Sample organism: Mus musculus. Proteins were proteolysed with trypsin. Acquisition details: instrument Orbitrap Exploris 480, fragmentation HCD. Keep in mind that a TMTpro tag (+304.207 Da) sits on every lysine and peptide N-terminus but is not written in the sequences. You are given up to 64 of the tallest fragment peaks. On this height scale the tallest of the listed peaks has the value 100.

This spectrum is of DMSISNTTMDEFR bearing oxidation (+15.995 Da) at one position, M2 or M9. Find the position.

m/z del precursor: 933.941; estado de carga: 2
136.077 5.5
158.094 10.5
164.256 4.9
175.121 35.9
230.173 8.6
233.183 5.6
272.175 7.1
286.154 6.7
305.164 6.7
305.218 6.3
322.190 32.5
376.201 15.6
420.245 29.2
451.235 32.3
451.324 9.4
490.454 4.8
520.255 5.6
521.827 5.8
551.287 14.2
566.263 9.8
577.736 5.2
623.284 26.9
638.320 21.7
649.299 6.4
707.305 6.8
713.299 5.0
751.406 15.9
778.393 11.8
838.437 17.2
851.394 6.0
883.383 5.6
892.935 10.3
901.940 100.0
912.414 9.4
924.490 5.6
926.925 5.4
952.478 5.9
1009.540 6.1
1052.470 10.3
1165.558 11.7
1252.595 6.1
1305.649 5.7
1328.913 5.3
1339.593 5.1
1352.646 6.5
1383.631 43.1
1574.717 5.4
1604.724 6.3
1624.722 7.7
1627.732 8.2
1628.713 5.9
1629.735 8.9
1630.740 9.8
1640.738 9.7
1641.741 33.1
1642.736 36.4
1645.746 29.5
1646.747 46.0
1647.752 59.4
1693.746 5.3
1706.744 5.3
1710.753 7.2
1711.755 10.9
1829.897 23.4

Supporting ion data: b3 at 638.320, b4 at 751.406 and b5 at 838.437. Fit: M9, not M2. The modification is on M9: DMSISNTTM(ox)DEFR.

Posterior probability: 0.99
Peak annotations: 158.094: y1-NH3, 175.121: y1, 305.164: y2-NH3, 305.218: intact tag, 322.190: y2, 420.245: b1, 451.235: y3, 551.287: b2, 566.263: y4, 638.320: b3, 649.299: y5-CH4SO, 713.299: y5, 751.406: b4, 838.437: b5, 851.394: y7-CH4SO, 901.940: p-CH4SO 2+, 924.490: a6, 952.478: b6, 1052.470: y9-CH4SO, 1165.558: y10-CH4SO, 1252.595: y11-CH4SO, 1352.646: b10-CH4SO, 1383.631: y12-CH4SO